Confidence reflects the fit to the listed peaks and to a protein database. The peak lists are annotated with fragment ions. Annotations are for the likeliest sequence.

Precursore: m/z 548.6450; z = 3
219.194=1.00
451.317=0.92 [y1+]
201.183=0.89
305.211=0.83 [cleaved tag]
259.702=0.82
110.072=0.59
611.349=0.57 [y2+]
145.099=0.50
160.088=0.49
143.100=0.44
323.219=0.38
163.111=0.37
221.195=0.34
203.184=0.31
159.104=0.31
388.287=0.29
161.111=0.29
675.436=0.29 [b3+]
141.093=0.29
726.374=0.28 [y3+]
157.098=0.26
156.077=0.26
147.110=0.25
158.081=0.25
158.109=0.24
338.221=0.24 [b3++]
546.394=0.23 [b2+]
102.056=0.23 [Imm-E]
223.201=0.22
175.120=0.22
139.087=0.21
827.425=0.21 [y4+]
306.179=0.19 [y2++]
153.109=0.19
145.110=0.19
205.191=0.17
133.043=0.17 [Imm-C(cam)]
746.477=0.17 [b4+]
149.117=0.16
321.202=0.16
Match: K[iTRAQ8plex]LEAATDC[Carbamidomethyl]K[iTRAQ8plex]
Confidence: 85%
Alternatives: [iTRAQ8plex]-KLEAATDC[Carbamidomethyl]K[iTRAQ8plex] [10%]
Positional isomers that this scan does not fully resolve.
Modified residues: an iTRAQ 8-plex tag on K1, carbamidomethylation on C8 and an iTRAQ 8-plex tag on K9
Theoretical neutral mass: 1642.9174 Da
Explained intensity: 30%
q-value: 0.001
Measured neutral mass: 1642.913 Da

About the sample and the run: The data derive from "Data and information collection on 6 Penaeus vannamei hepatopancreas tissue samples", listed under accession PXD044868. Organism(s): Penaeus vannamei. Enzymatic digestion was performed using trypsin. Data were collected on Q Exactive HF.